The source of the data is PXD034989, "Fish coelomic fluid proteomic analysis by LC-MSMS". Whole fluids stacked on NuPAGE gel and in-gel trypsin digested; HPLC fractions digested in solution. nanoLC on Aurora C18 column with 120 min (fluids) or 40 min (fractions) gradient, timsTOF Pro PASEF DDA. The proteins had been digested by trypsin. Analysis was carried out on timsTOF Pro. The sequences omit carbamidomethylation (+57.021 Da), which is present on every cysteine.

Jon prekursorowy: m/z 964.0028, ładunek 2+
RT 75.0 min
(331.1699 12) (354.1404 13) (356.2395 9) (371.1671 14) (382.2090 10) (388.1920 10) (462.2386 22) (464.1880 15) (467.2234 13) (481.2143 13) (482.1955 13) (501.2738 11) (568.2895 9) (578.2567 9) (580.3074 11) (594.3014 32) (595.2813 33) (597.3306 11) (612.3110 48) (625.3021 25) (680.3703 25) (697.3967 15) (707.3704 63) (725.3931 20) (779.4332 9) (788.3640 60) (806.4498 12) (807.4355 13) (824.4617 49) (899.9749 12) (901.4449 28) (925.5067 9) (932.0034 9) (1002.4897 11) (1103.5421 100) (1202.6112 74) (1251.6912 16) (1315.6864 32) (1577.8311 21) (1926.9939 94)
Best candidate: GAGQGQLLVTTLYYAM[Oxidation]PK (0.99)
Modifications: oxidation on M16
Molecular formula: C87H139N21O26S
Monoisotopic mass: 1925.9921 Da
Precursor error: -0.5 ppm
Explained intensity: 76%
Bond coverage: 11 of 17
Protein match: LOW QUALITY PROTEIN: complement C3 (LOC106586139, A0A1S3PMF1)
Observed mass: 1925.991 Da
Residues whose order the peaks leave open: G1-A2, G3-Q4, Q6-L7, A15-K18
Ion assignments:
m/z 462.24: y4
m/z 625.30: y5
m/z 788.36: y6
m/z 901.44: y7
m/z 1002.49: y8
m/z 1103.54: y9
m/z 1202.61: y10
m/z 1315.69: y11
m/z 807.44: y14²⁺
m/z 899.97: y16²⁺
m/z 371.17: b5
m/z 612.31: b7
m/z 725.39: b8
m/z 824.46: b9
m/z 925.51: b10
m/z 1251.69: y11-CH4SO
m/z 354.14: b5-NH3
m/z 481.21: b6-H2O
m/z 482.20: b6-NH3
m/z 594.30: b7-H2O
m/z 595.28: b7-NH3
m/z 806.45: b9-H2O
m/z 697.40: a8
m/z 932.00: parent-CH4SO²⁺
m/z 1926.99: parent